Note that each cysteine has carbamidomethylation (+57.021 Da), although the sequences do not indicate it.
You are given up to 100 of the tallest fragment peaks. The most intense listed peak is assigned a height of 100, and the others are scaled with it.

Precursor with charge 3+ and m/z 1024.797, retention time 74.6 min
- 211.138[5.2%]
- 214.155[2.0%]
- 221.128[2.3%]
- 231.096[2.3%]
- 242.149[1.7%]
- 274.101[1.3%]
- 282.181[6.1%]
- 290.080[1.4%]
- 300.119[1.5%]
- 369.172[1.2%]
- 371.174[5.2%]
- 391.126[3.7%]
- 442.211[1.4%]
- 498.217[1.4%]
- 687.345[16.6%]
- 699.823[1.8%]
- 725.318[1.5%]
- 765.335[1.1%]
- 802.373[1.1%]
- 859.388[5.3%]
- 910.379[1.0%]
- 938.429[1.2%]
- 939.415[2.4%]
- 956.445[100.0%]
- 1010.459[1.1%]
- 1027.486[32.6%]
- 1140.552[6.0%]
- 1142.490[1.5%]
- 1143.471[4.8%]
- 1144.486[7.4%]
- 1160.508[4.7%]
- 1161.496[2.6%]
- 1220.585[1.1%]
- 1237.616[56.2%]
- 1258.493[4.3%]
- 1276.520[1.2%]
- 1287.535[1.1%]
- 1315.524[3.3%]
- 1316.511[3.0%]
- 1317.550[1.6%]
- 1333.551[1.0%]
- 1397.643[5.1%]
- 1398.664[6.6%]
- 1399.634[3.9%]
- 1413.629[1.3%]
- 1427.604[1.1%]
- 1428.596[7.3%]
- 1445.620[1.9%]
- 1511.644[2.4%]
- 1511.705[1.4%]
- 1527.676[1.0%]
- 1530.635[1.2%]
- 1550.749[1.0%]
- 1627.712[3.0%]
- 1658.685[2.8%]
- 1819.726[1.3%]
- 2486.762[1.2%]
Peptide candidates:
1. QLESFHM[+15.9949]DGVN[+0.9840]GITECPIAPGDTFTYR, very likely, 90%
Modifications: oxidation on M7 and deamidation on N11; Formula: C133H198N34O46S2; Backbone bonds with an ion: 11 of 26; From protein: Multicopper oxidase (SMACR_03042, A0A8S8ZTW7); Neutral mass: 3071.369 Da; Order taken from the database: Q1-L2, E3-V10, N11-I13, T14-E15, T23-R27
Ion assignments:
  687.345 y5
  802.373 y6 +D
  859.388 y7 +G
  956.445 y8 +P
  1027.486 y9 +A
  1140.552 y10 +I
  1237.616 y11 +P
  1397.643 y12 +C
  1627.712 y14 +TE
  242.149 b2 +QL
  1160.508 b10
  1445.620 b13 +N[+0.9840]GI
  938.429 y8-H2O
  939.415 y8-NH3
  1010.459 y9-NH3
  1220.585 y11-NH3
  725.318 b6-NH3
  1142.490 b10-H2O
  1143.471 b10-NH3
  1258.493 b11-NH3
  1315.524 b12-NH3
  1427.604 b13-H2O
  1428.596 b13-NH3
  765.335 b14-NH3++
  1658.685 b15-NH3
  214.155 a2
  231.096 internal-TE
  274.101 internal-GDT
  282.181 internal-PIA
  290.080 internal-EC
  371.174 internal-CPI
  391.126 internal-TEC
  442.211 internal-CPIA

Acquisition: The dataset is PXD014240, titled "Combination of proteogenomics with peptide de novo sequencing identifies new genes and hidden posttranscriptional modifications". Taxonomy: Sordaria macrospora. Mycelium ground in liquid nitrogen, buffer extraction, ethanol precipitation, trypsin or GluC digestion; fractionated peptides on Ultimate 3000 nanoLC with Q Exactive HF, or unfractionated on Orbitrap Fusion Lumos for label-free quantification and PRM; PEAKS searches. Digestion: trypsin.